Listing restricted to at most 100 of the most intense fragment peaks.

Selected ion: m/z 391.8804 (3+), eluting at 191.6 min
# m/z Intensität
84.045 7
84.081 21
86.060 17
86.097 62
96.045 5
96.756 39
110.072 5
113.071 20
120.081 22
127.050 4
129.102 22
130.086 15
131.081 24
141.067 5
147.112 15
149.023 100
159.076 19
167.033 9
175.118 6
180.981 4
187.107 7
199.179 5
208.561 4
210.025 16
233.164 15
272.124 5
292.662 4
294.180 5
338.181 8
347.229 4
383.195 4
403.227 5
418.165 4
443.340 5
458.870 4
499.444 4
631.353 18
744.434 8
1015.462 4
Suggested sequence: GTGDVLSHLFK, 99%
Mods: none
Elemental formula: C53H84N14O16
Calculated monoisotopic mass: 1172.6190 Da
Mass error: +0.3 ppm
Bond coverage: 5 of 10
Protein: Transketolase-like pyrimidine-binding domain-containing protein (TRIADDRAFT_19360, B3RJT4)
Order not shown by the fragments: G1-T2, G3-V5, S7-L9
Interpreted peaks: imm(L/I) 86.097, a2 131.081, y1-H2O 129.102, imm(F) 120.081, imm(K-NH3) 84.081, b2 159.076, y5 631.353, y1-NH3 130.086, y1 147.112, y6 744.434, internal LSH 338.181, internal GDV 272.124, b2-H2O 141.067, imm(H) 110.072, y2 294.180

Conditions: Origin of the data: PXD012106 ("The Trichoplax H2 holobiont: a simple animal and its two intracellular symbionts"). Source species: Trichoplax sp. H2. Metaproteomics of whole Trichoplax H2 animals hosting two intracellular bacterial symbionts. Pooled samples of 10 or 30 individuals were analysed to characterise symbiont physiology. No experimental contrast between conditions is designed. The enzyme used for digestion was trypsin. The measurements used Q Exactive as the mass spectrometer and HCD for fragmentation.